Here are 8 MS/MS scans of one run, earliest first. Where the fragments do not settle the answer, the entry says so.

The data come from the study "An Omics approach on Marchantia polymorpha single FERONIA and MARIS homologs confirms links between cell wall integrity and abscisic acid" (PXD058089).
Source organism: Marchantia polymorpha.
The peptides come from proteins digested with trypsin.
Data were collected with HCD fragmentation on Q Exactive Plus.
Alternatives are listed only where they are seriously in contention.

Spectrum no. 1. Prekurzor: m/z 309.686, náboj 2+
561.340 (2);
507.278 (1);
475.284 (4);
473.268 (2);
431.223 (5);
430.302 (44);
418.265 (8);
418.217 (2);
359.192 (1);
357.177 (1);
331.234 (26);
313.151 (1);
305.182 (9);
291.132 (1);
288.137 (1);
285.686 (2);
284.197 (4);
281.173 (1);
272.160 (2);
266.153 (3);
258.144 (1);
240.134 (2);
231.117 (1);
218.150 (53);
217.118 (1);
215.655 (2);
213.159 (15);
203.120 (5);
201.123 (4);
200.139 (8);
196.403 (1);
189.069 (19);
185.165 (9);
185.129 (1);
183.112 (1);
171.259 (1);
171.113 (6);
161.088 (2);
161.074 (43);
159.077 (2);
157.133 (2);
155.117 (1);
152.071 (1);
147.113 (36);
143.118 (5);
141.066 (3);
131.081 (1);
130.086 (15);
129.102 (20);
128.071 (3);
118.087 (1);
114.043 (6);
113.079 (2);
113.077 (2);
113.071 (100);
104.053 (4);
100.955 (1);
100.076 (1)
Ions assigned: -
Peptide call: unidentified

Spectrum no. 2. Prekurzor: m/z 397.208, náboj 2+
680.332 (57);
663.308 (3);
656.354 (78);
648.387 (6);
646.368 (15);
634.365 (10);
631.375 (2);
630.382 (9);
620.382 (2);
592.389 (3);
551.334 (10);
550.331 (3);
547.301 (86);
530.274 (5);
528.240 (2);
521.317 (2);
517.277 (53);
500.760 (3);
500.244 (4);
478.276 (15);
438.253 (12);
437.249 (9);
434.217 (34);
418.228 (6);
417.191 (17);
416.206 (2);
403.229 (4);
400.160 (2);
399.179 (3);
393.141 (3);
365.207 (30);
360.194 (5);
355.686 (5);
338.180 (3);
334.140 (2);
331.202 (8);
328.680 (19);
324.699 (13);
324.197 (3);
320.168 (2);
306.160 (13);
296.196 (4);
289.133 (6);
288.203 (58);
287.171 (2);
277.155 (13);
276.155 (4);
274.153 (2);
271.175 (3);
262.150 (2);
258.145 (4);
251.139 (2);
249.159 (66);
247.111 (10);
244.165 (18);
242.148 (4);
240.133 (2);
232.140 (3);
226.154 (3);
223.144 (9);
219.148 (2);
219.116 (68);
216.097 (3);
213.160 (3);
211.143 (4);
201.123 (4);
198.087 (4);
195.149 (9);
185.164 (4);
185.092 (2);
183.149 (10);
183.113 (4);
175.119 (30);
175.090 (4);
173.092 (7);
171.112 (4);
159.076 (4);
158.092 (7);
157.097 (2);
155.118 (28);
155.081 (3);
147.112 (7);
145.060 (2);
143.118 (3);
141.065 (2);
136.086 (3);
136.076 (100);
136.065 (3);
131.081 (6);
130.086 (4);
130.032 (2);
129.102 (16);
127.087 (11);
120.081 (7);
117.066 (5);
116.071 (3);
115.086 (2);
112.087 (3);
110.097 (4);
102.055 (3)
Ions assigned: 102.055 is imm(E) | 129.102 is y1-18 | 130.086 is y1-17 | 147.112 is y1 | 183.113 is b2-64 | 219.116 is a2 | 247.111 is b2 | 258.145 is y2-18 | 274.153 is y5^2 | 276.155 is y2 | 296.196 is b3-64 | 360.194 is b3 | 365.207 is precursor-64^2 | 416.206 is y4-18 | 417.191 is y4-17 | 434.217 is y4 | 500.244 is b5-18 | 530.274 is y5-17 | 547.301 is y5 | 646.368 is y6
Peptide call: M(ox)VLGTEK (35%); else M(ox)VIETGK (5%)

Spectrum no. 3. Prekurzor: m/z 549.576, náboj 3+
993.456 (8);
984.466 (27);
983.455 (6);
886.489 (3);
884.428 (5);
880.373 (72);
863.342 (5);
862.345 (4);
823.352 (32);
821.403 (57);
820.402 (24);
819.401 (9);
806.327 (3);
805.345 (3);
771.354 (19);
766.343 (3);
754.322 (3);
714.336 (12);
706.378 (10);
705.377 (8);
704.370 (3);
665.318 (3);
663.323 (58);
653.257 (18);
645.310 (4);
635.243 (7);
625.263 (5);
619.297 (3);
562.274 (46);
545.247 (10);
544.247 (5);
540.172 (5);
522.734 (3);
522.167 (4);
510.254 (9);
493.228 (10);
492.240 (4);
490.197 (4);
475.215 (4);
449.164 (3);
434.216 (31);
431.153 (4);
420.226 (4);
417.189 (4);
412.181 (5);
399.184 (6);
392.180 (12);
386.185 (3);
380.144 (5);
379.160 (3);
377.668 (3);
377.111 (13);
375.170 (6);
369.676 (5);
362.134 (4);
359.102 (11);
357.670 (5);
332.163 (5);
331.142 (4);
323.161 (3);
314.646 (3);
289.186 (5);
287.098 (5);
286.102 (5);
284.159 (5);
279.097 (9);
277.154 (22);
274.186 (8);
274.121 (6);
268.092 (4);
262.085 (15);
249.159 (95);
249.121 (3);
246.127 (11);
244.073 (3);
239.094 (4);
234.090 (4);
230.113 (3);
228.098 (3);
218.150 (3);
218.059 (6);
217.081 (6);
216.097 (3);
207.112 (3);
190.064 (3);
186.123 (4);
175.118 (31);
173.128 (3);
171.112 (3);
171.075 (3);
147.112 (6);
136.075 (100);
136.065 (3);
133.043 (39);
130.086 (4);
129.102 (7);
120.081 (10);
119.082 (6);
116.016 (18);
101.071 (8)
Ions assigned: -
Peptide call: unknown

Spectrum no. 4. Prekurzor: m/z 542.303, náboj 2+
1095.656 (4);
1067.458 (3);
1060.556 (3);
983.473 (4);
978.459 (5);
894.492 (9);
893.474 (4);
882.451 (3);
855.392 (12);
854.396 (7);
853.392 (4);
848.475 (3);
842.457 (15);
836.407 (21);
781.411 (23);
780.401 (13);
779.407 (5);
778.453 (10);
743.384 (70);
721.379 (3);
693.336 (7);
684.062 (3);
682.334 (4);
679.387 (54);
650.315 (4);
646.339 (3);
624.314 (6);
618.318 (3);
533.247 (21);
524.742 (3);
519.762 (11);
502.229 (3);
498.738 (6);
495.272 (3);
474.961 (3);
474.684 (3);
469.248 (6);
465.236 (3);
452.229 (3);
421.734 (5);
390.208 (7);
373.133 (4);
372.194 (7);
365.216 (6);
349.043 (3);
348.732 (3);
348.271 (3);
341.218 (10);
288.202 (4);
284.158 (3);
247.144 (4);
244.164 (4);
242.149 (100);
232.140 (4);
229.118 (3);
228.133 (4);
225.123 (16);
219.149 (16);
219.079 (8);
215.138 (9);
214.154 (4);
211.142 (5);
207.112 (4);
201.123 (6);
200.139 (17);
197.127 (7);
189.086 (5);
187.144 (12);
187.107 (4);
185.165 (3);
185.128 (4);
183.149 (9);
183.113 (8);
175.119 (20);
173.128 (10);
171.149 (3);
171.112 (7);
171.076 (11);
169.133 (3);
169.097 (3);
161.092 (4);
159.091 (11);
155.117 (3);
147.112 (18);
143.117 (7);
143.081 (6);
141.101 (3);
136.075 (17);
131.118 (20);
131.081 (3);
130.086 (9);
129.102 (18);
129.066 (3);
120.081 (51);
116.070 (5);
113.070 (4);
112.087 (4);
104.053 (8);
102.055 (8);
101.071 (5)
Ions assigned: 101.071 is imm(Q) | 104.053 is imm(M) | 112.087 is imm(R-17) | 175.119 is y1 | 214.154 is a2 | 225.123 is b2-17 | 242.149 is b2 | 341.218 is b3 | 372.194 is y6^2 | 421.734 is y7^2 | 469.248 is y4-64 | 533.247 is y4 | 646.339 is y5 | 679.387 is y6-64 | 743.384 is y6 | 778.453 is y7-64 | 842.457 is y7
Peptide call: LQVPIPM(ox)NR (70%)

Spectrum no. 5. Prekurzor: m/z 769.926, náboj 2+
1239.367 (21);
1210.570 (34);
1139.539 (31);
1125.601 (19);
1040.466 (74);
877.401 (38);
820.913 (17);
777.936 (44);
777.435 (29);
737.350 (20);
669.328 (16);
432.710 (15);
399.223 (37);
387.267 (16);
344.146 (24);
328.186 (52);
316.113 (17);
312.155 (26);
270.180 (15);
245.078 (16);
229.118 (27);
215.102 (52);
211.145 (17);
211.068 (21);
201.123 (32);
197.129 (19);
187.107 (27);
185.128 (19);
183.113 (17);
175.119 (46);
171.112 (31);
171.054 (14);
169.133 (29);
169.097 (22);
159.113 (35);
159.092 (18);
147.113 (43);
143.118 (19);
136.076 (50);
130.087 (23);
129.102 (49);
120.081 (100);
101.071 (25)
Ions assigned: -
Peptide call: unidentified

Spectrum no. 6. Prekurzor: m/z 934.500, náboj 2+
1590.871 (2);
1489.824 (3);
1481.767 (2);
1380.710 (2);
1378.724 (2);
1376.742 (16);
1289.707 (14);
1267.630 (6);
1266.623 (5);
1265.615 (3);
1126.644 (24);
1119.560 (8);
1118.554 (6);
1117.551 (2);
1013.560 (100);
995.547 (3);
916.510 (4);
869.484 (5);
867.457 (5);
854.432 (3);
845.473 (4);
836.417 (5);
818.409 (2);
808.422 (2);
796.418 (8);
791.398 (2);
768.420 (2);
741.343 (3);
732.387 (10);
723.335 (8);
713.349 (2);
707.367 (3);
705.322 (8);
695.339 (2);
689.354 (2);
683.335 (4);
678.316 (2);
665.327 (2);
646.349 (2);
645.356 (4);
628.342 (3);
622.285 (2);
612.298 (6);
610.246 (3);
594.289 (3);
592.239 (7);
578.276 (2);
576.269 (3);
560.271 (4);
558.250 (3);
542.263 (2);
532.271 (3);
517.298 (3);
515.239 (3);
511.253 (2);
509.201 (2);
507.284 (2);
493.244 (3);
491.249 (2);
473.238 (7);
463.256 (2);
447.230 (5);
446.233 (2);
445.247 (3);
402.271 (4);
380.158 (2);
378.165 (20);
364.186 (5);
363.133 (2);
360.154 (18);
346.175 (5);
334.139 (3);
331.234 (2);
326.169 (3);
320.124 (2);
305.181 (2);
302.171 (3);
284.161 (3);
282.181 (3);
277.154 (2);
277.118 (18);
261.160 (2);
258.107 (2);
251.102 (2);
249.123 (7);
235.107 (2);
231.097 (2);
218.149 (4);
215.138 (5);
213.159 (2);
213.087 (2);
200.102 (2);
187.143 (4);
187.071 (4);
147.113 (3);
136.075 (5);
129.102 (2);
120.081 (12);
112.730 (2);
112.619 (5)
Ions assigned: -
Peptide call: unidentified
Several fragments fit a peptide of similar m/z: FETLSYLPALSQDALAK/2 at m/z 934.00, with 147.113 is y1 | 218.149 is y2 | 277.118 is b2 | 331.234 is y3 | 378.165 is b3 | 402.271 is y4 | 491.249 is b4 | 517.298 is y5 | 645.356 is y6 | 732.387 is y7 | 741.343 is b6 | 845.473 is y8 | 854.432 is b7 | 916.510 is y9 | 1013.560 is y10 | 1126.644 is y11 | 1289.707 is y12 | 1376.742 is y13 | 1489.824 is y14 | 1590.871 is y15

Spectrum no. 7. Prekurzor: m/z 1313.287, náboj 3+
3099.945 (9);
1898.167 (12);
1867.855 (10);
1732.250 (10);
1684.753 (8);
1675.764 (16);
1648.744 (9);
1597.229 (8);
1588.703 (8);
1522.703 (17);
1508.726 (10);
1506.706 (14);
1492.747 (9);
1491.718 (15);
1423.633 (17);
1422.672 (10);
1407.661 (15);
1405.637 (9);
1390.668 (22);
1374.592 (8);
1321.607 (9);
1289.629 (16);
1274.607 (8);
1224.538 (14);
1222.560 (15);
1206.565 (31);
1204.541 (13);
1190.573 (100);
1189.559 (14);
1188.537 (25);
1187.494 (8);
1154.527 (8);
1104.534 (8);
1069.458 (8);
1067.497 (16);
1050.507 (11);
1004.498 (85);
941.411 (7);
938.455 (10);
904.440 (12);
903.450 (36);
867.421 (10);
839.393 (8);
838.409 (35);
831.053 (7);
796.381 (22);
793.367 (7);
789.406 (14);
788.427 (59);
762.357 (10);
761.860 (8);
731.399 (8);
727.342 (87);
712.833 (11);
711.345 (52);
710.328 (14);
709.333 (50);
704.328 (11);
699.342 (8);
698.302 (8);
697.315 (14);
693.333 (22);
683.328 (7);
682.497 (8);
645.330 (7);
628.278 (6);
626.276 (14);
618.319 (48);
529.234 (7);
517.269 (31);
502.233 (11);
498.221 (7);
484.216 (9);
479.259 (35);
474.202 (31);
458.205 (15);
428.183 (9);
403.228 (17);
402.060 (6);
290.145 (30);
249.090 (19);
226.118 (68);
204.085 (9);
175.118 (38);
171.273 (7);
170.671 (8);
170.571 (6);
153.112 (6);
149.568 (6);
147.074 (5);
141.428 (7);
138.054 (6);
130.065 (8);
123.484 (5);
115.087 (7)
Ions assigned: -
Peptide call: unassigned

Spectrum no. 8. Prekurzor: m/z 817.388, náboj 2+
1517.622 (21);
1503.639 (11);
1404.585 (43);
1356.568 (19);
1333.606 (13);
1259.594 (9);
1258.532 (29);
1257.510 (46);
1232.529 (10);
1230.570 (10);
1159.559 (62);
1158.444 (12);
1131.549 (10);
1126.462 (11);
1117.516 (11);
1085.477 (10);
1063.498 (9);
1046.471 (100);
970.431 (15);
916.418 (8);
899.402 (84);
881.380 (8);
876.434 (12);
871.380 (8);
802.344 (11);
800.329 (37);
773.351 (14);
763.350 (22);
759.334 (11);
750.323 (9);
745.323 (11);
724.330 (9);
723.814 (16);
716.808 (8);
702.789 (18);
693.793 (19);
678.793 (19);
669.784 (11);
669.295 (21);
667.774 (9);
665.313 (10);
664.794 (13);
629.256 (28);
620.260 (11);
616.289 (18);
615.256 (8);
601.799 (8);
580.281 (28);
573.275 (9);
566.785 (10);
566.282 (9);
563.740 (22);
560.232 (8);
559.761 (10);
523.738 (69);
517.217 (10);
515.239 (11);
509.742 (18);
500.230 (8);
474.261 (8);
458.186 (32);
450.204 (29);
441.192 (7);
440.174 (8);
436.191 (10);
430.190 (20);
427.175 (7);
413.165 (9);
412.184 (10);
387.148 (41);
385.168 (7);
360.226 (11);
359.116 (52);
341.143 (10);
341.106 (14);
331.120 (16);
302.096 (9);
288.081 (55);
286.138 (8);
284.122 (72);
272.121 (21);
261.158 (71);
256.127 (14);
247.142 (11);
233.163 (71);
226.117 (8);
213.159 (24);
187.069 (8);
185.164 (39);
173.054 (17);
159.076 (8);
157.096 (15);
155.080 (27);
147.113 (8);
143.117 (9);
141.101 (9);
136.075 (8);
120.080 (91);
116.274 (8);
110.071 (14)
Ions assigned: -
Peptide call: none found